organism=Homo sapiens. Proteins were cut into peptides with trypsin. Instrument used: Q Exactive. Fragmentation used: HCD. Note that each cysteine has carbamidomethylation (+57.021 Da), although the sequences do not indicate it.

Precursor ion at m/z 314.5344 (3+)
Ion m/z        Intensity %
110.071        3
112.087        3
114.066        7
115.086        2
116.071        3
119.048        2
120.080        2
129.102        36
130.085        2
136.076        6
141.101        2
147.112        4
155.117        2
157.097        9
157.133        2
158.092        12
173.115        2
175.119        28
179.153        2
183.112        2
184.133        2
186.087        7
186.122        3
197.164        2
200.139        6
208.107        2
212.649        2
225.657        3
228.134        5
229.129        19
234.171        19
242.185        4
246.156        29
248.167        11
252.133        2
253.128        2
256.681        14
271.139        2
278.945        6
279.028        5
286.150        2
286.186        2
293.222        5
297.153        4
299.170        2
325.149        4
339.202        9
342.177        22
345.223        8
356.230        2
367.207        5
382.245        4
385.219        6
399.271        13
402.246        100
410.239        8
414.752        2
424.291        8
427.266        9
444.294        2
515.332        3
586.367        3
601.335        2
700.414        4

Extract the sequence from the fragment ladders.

Precursor m/z 314.5344 at 3+ works out to 940.581 Da neutral mass.

y ions: C-terminus first, starting mass water plus a proton (19.018):
y1 175.119: +156.101 = R
y2 246.156: +71.037 = A
y3 345.223: +99.067 = V
y4 402.246: +57.023 = G
y5 515.332: +113.086 = L/I
y6 586.367: +71.035 = A
y7 700.414: +114.047 = N
Remaining mass between the last y ion and MH+: 241.17 = perhaps K + L/I (order unknown)

The b-ion series, read from the N-terminus, with a start of 1.007 (one proton):
b2 242.185: +241.178 = perhaps K + L/I (order unknown)
b3 356.230: +114.045 = N
b4 427.266: +71.036 = A

Partial sequence: (241.178 Da)NALGVAR. I and L are not distinguished.

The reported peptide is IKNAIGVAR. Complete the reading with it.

The gap of 241.178 is IK, calculated 241.179.
Total: 940.582 Da calculated, 940.581 Da from the precursor.

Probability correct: 0.99
Peak labels:
m/z 175.119: y1
m/z 246.156: y2
m/z 345.223: y3
m/z 173.115: y3++
m/z 402.246: y4
m/z 515.332: y5
m/z 586.367: y6
m/z 700.414: y7
m/z 414.752: y8++
m/z 242.185: b2
m/z 356.230: b3
m/z 427.266: b4
m/z 158.092: y1-NH3
m/z 229.129: y2-NH3
m/z 385.219: y4-NH3
m/z 339.202: b3-NH3
m/z 410.239: b4-NH3
m/z 399.271: a4
m/z 129.102: internal GV-CO
m/z 157.097: internal GV
m/z 186.087: internal NA
m/z 228.134: internal GVA
m/z 299.170: internal NAI
m/z 112.087: imm. R-NH3